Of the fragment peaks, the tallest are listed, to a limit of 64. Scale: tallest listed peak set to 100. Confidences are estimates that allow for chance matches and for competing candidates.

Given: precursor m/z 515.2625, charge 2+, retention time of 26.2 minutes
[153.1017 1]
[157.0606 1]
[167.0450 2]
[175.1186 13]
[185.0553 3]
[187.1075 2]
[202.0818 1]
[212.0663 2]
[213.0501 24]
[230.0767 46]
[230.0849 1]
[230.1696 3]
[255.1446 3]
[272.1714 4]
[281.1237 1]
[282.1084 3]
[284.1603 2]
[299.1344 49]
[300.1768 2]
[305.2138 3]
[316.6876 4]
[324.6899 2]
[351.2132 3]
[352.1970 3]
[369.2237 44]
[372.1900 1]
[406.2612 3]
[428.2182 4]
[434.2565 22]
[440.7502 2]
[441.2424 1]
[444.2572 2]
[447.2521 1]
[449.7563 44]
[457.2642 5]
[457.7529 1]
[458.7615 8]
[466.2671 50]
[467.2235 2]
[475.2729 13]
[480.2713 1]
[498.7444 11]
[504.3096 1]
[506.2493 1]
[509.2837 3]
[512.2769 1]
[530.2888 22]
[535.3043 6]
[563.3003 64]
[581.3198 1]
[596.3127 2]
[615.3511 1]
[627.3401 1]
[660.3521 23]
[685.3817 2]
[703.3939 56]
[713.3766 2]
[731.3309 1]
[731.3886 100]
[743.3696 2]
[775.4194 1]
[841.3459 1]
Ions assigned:
mz,ion
185.0553,y2-NH3
202.0818,y2
281.1237,y3-H2O
282.1084,y3-NH3
299.1344,y3
305.2138,intact tag
406.2612,a1
434.2565,b1
467.2235,y5
535.3043,a2
563.3003,b2
660.3521,b3
703.3939,a4
713.3766,b4-H2O
731.3886,b4
First choice: (+304.21)-EEPAPS(-18.01)N
Est. probability: 85%
Next best: none close
Mods: a TMTpro tag on the N-terminus and dehydration on S6; Calculated mass: 1028.5099 Da; Explained intensity: 49%; Backbone bonds with an ion: 5 of 6; From protein: Cell cycle and apoptosis regulator protein 2 (CCAR2, Q8N163); Location: 917-923; Order not fixed by the main ion series: S6-N7

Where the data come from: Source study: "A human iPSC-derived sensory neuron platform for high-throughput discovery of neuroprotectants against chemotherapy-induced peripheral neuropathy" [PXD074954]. Organism: Homo sapiens. Recorded for this sample: run type: fraction series; extract: Fe-NTA phosphopeptide enrichment; fraction: 5. The digestion used trypsin. The fragmentation method was HCD, and the measurements were made on Orbitrap Ascend.